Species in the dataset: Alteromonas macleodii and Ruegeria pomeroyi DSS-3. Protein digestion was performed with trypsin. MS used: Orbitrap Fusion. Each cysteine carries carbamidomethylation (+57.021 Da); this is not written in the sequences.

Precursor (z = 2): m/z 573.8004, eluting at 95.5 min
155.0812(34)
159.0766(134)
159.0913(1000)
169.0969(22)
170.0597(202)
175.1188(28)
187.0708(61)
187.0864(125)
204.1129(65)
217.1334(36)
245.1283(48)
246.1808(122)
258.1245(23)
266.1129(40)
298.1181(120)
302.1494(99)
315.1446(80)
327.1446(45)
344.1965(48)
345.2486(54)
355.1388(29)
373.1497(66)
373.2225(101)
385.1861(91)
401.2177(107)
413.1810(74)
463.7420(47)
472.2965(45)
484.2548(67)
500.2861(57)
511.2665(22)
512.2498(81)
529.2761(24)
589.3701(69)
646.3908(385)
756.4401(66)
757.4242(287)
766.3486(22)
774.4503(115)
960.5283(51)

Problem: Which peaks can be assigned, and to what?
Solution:
246.1808 → y2
345.2486 → y3
589.3701 → y5
646.3908 → y6
774.4503 → y7
960.5283 → y8
187.0708 → b2
373.1497 → b3
757.4242 → y7-NH3
355.1388 → b3-H2O
159.0766 → a2
155.0812 → int(GP)
217.1334 → int(PF-CO)
245.1283 → int(PF)
258.1245 → int(AW)
302.1494 → int(GPF)
315.1446 → int(WQ)
344.1965 → int(PFV)
401.2177 → int(GPFV)
159.0913 → Imm-W

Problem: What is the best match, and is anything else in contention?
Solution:
#1 DAWQGPFVVK: firm

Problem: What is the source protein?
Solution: FMN-dependent alpha-hydroxy acid dehydrogenase family protein (SPO1172, Q5LU86, Ruegeria pomeroyi), residues 245 to 254.